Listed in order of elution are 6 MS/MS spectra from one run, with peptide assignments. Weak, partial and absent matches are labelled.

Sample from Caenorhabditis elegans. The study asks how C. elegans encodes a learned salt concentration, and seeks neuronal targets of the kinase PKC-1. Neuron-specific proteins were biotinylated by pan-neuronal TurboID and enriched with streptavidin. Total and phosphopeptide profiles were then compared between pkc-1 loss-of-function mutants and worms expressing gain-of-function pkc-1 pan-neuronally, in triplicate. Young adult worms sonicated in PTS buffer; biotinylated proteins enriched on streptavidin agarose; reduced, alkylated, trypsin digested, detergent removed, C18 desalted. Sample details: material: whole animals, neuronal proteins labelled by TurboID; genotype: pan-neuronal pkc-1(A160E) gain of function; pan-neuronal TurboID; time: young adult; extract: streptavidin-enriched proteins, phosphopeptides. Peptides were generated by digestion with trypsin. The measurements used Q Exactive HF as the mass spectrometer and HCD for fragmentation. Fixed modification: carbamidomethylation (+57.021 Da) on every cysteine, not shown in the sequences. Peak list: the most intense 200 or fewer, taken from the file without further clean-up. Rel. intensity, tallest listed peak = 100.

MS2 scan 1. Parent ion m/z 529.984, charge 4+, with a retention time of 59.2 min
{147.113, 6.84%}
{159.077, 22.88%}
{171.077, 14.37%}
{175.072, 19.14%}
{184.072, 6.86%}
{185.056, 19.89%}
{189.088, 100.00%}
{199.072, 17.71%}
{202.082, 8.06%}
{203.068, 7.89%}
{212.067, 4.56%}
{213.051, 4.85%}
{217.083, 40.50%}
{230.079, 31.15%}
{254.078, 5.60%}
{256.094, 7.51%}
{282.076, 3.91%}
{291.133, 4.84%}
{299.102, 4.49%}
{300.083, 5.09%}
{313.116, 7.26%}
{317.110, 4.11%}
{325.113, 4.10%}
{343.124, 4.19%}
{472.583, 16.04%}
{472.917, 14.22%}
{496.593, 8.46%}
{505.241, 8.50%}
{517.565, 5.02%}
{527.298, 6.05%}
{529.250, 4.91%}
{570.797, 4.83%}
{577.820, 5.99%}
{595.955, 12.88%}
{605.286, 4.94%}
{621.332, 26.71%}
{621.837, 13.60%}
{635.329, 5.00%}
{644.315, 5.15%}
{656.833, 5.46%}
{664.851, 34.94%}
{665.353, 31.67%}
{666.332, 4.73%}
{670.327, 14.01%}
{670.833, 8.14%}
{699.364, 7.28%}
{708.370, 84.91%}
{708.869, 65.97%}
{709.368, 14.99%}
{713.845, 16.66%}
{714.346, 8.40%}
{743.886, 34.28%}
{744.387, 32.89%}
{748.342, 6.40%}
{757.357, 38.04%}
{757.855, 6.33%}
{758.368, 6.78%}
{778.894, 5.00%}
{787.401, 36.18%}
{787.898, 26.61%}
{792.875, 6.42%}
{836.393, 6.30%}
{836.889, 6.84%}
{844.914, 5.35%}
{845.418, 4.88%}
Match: DTNDSASSSTEGRRPS[Phospho]IEK
Estimated confidence: 0.90
Other candidates: DTNDSASSST[Phospho]EGRRPSIEK - 0.10
Modified residues: phosphorylation on S16
Protein: Inositol hexakisphosphate and diphosphoinositol-pentakisphosphate kinase (F46F11.1, P91309)
Peak identities, assuming the first: a2 189.088 | y13-H3PO4^2 708.370 | y13-H3PO4^2 isotope 708.869 | b2 217.083 | y13^2 757.357 | y15-H3PO4^2 787.401 | y12-H3PO4^2 664.851 | y14-H3PO4^2 743.886 | y14-H3PO4^2 isotope 744.387 | y12-H3PO4^2 isotope 665.353 | int ND 230.079 | y11-H3PO4^2 621.332 | y15-H3PO4^2 isotope 787.898 | int SA 159.077 | int DS-H2O 185.056 | int SS 175.072 | b2-H2O 199.072 | y12^2 713.845 | y13-H3PO4^2 2nd isotope 709.368 | y11^2 670.327 | y11-H3PO4^2 isotope 621.837 | y13^3 505.241 | y12^2 isotope 714.346 | y11^2 isotope 670.833 | int ND-CO 202.082 | int DS 203.068 | b3-H2O 313.116 | y1 147.113 | y15^2 isotope 836.889 | y14^2 792.875 | y13^2 isotope 757.855 | y15^2 836.393 | y9-H3PO4^2 527.298 | y10-H3PO4^2 577.820 | y16-H3PO4^2 844.914 | y16-H3PO4^2 isotope 845.418 | int NDS-H2O 299.102 | int NDS 317.110

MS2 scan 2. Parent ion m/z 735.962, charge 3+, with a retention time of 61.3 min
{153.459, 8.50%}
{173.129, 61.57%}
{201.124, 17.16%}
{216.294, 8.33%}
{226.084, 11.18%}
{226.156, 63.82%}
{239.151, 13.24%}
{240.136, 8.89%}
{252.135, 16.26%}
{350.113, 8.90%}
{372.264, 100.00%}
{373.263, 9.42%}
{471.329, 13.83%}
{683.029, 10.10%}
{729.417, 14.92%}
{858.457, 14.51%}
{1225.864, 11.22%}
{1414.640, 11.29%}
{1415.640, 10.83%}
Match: KQYDS[Phospho]DGDDDEEEEVPKK
Estimated confidence: 0.45
Other candidates: KQY[Phospho]DSDGDDDEEEEVPKK - 0.10; other - 0.45
Peak identities, assuming the first: y3 372.264 | int PK 226.156 | y6 729.417 | y7 858.457 | y4 471.329 | b2-H2O 239.151 | y3 isotope 373.263 | b2-NH3 240.136

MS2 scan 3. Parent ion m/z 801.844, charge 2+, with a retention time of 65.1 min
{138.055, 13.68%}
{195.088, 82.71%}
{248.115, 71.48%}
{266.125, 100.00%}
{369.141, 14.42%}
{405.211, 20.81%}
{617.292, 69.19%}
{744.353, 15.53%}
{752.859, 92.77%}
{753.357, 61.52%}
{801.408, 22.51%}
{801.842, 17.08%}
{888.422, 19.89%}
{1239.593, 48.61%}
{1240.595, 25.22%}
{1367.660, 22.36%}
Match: HGAPEEALT[Phospho]PDTER
Estimated confidence: 0.90
Modified residues: phosphorylation on T9
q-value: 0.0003
Protein: Cysteine protease atg-4.2 (atg-4.2, Q9U1N6)
Peak identities: b3 266.125 | precursor-H3PO4^2 752.859 | b2 195.088 | b3-H2O 248.115 | y5 617.292 | precursor-H3PO4^2 isotope 753.357 | y11-H3PO4 1239.593 | y11-H3PO4 isotope 1240.595 | y13-H3PO4 1367.660 | y3 405.211 | b9-H3PO4 888.422 | precursor^2 801.842

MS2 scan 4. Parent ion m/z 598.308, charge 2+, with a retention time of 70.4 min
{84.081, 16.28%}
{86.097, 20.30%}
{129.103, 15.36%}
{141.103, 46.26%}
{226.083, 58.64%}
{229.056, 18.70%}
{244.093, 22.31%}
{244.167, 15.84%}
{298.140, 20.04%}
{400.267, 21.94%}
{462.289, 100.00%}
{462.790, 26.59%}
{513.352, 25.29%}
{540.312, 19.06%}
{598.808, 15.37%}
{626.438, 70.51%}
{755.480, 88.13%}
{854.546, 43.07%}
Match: SSS[Phospho]VEIIRPK
Estimated confidence: 0.90
Modified residues: phosphorylation on S3
Protein: Phosphoinositide phospholipase C (plc-1, A0A4V6M3C0)
Peak identities: y8-H3PO4^2 462.289 | y6 755.480 | y5 626.438 | y7 854.546 | y8-H3PO4^2 isotope 462.790 | y4 513.352 | b3-H3PO4 244.093 | y3 400.267 | L/I immonium 86.097 | K-NH3 immonium 84.081 | y2 244.167 | y1-H2O 129.103

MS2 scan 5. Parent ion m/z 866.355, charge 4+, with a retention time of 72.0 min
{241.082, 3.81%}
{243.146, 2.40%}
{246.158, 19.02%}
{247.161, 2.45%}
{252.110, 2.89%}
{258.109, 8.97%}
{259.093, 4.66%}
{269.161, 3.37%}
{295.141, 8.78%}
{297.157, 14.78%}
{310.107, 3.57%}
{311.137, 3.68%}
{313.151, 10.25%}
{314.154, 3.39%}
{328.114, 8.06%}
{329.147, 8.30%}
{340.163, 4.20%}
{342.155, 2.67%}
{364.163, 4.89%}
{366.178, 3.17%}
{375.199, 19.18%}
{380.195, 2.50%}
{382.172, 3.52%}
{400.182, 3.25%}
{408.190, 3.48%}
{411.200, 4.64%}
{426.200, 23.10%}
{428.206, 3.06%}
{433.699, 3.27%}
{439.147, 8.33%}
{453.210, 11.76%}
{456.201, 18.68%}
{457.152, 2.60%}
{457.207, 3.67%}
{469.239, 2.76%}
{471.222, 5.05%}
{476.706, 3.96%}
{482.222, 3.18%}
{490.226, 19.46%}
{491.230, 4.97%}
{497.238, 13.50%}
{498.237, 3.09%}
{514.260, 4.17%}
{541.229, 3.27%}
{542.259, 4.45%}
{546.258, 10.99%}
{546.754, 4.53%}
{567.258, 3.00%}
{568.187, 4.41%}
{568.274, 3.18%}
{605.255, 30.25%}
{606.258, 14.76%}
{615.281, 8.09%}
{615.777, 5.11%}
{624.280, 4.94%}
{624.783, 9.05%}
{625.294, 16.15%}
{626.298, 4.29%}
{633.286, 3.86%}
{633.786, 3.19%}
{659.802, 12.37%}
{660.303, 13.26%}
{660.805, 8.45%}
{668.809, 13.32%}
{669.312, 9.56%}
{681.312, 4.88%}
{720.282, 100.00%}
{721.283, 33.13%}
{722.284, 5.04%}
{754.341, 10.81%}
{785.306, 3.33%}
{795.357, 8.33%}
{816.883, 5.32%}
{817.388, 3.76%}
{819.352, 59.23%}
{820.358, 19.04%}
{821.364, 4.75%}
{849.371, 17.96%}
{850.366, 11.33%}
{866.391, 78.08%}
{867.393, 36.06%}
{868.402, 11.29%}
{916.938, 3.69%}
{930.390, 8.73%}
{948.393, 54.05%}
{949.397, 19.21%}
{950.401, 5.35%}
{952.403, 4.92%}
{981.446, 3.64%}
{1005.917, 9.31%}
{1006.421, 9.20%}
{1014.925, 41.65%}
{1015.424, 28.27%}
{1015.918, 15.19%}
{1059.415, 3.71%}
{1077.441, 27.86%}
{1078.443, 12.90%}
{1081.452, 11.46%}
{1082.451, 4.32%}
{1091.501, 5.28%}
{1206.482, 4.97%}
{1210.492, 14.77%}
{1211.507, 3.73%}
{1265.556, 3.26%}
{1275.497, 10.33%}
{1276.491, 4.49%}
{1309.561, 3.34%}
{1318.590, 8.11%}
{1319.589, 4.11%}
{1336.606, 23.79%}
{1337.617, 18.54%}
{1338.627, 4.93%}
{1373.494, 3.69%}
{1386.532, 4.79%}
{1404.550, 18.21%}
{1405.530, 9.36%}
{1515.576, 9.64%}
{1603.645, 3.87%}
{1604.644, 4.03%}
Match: FGHNPQNAPQSSAPAGAEAQES[Phospho]EEEVDDDEAR
Estimated confidence: 0.99
Modified residues: phosphorylation on S22
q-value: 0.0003
Protein: Serine/threonine-protein phosphatase 4 regulatory subunit ppfr-4 (ppfr-4, Q9N4E9)
Peak identities: y6 720.282 | y7 819.352 | y8 948.393 | y19-H3PO4^2 1014.925 | y6 isotope 721.283 | y5 605.255 | y19-H3PO4^2 isotope 1015.424 | y9 1077.441 | b13 1336.606 | int PAGAE 426.200 | y4 490.226 | y8 isotope 949.397 | y3 375.199 | y7 isotope 820.358 | y2 246.158 | b4 456.201 | b13 isotope 1337.617 | y12-H3PO4 1404.550 | b8-NH3 849.371 | y19-H3PO4^2 2nd isotope 1015.918 | int APQ 297.157 | y5 isotope 606.258 | int PAGAEA 497.238 | b13^2 668.809 | b13-NH3^2 660.303 | y9 isotope 1078.443 | b13-H2O^2 659.802 | b10^2 546.258 | y11-H3PO4 1275.497 | int PQS 313.151 | b13^2 isotope 669.312 | b12-NH3^2 624.783 | int QE 258.109 | int PQS-H2O 295.141 | y8-H2O 930.390 | b13-NH3^2 isotope 660.805 | b7 795.357 | int EAQ 329.147 | b13-H2O 1318.590 | y8 2nd isotope 950.401 | b17^2 816.883 | b10 1091.501 | int PQSSA 471.222 | y6 2nd isotope 722.284 | y4 isotope 491.230 | y10 1206.482 | b12-H2O^2 624.280 | b13 2nd isotope 1338.627 | b6 681.312 | y7 2nd isotope 821.364 | int EE 259.093 | int PQNA 411.200 | b10^2 isotope 546.754 | y11-H3PO4 isotope 1276.491 | int NPQ 340.163 | b13-H2O isotope 1319.589 | y14-H3PO4 isotope 1604.644 | y14-H3PO4 1603.645 | b12^2 633.286 | int EE-H2O 241.082 | b17^2 isotope 817.388 | y9-H2O 1059.415 | y11 1373.494 | int EAQ-H2O 311.137 | b4 isotope 457.207 | int PQS isotope 314.154 | b8^2 433.699 | b12 1265.556 | int PQSS 400.182 | b12^2 isotope 633.786 | int PQSSAP 568.274 | b9^2 482.222 | int PAGAEA isotope 498.237 | a4 428.206 | int HN 252.110 | b3 342.155 | y2 isotope 247.161

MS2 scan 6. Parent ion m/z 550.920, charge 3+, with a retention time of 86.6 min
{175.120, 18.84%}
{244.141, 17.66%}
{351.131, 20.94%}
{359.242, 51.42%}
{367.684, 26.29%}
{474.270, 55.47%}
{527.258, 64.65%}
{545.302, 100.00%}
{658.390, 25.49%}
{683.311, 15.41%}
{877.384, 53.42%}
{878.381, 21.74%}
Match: SRPDASS[Phospho]PDLADLAR
Estimated confidence: 0.75
Other candidates: SRPDAS[Phospho]SPDLADLAR - 0.25
Protein: Tudor domain-containing protein (rsd-6, Q19491)
Peak identities, assuming the first: y5 545.302 | b5 527.258 | y4 474.270 | y3 359.242 | y6 658.390 | y1 175.120 | b2 244.141 | b7-H3PO4 683.311